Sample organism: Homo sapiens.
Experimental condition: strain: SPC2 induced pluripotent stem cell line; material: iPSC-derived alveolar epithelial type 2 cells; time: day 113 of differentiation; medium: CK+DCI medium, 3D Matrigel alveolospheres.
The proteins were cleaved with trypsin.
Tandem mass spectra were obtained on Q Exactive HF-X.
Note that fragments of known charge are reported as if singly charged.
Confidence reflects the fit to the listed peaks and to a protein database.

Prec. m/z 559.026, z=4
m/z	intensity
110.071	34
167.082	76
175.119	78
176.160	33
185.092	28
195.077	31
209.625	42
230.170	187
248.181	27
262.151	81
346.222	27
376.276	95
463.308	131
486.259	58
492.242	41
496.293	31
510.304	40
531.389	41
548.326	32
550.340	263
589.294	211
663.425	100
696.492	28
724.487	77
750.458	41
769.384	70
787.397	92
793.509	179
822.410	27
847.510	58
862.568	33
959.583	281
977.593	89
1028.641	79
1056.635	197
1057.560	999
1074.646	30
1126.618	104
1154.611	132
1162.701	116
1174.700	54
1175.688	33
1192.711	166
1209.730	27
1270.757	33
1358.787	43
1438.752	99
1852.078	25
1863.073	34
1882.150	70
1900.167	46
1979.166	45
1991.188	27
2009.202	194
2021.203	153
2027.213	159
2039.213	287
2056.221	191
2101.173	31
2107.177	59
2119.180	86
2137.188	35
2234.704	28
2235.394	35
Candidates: {"[TMT6plex]-K[TMT6plex]HS[Phospho]PS[Phospho]PPPPTPTESR": 0.55, "[TMT6plex]-K[TMT6plex]HS[Phospho]PSPPPPT[Phospho]PTESR": 0.40}
Protein's organism: Homo sapiens
Fragment ions, taking the likeliest candidate:
mz,ion
175.119,y1
262.151,y2
492.242,y4
589.294,y5
787.397,y7
724.487,b2
769.384,y7-H2O
793.509,b3-H3PO4
486.259,b4-NH3(2+)
1057.560,b5-H3PO4
1154.611,b6-H3PO4
696.492,a2
110.071,immonium H
230.170,cleaved tag